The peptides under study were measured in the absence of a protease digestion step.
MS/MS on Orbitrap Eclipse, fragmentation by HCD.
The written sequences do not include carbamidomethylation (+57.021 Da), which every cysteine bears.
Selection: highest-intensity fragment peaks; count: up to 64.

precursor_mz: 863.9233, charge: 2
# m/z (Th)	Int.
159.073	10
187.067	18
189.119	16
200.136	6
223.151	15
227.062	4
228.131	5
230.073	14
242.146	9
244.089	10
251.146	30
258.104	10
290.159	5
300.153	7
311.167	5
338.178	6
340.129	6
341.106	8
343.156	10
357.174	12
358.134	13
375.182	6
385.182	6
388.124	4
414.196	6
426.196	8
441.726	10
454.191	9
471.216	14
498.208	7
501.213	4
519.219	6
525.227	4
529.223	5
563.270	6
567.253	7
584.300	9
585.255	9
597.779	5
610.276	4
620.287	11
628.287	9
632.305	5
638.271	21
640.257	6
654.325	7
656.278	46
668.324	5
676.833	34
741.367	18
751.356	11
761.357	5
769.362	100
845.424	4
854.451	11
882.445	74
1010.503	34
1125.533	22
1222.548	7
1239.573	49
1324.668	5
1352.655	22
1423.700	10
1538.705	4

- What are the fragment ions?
  y2+ +AV = 189.119; y4+ +AD = 375.182; b2+ +HL = 251.146; b3+ +S = 338.178; b4+ +C = 498.208; b6+ +SA = 656.278; b7+ +L = 769.362; b8+ +L = 882.445; b8++ = 441.726; b9+ +Q = 1010.503; b10+ +D = 1125.533; b10++ = 563.270; b11+ +N = 1239.573; b11++ = 620.287; b12+ +I = 1352.655; b12++ = 676.833; b13+ +A = 1423.700; b14+ +D = 1538.705; y4-H2O+ = 357.174; y6-H2O+ = 584.300; b6-H2O+ = 638.271; b7-H2O+ = 751.356; b11-NH3+ = 1222.548; b12-NH3++ = 668.324; b14-NH3++ = 761.357; a2+ = 223.151; a6+ = 628.287; a7+ = 741.367; a8+ = 854.451; a12+ = 1324.668; int NI = 228.131; int IAD = 300.153; int QDN = 358.134; int DNIA = 414.196; int LQDN = 471.216

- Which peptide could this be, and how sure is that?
  1. HLSCSALLQDNIADAV - 0.99

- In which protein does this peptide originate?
  Lysozyme C (LYZ, P61626), residues 96 to 111.

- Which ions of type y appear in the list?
  y2 and y4.

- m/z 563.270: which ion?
  The identity of the m/z 563.270 peak is b10++: the first 10 residues (HLSCSALLQD), charge 2+.